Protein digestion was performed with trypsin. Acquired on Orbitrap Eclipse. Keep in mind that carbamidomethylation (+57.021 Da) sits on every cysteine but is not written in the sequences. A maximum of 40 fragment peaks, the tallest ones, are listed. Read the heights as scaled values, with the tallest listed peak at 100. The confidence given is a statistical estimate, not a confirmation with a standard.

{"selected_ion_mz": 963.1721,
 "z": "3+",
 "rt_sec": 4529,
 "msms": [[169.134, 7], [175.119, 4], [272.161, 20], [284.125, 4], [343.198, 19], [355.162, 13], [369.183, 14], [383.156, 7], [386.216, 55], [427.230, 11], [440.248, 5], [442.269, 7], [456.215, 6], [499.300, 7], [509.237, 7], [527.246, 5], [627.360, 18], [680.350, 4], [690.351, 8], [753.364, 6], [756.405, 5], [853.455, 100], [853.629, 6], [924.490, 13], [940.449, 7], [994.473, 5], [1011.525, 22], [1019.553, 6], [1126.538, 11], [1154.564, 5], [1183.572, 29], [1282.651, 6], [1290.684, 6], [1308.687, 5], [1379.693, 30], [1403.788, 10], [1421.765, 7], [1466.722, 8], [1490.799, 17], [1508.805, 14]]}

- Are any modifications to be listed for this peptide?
  No, nothing to report.

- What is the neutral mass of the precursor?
  Neutral mass = 3 × (m/z − 1.00728) = 2886.494 Da.

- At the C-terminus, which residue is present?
  It is arginine (R).

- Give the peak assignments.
  175.12  y1
386.22  y4
499.30  y5
627.36  y7
756.41  y8
853.46  y9
427.23  y9²⁺
924.49  y10
1011.53  y11
1126.54  y12
1183.57  y13
1282.65  y14
1379.69  y15
690.35  y15²⁺
1466.72  y16
272.16  b3
343.20  b4
442.27  b5
1019.55  b10
1308.69  b13
1421.77  b14
1508.81  b15
369.18  y4-NH3
1290.68  b13-H2O
1490.80  b15-H2O
284.13  internal-PEG
355.16  internal-APEG
527.25  internal-PVGDSA

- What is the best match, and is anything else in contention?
  SALAVQAQLHTTSLSPVGDSAPEGAIPGGR [0.99]

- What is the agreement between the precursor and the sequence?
  Theoretical m/z = 963.1685, thus error = +3.8 ppm.

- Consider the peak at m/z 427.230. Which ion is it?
  m/z 427.230, ion y9²⁺, the last 9 residues (PEGAIPGGR), charge 2+.

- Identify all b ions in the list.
  b3, b4, b5, b10, b13, b14 and b15.

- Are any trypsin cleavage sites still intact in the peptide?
  No missed sites.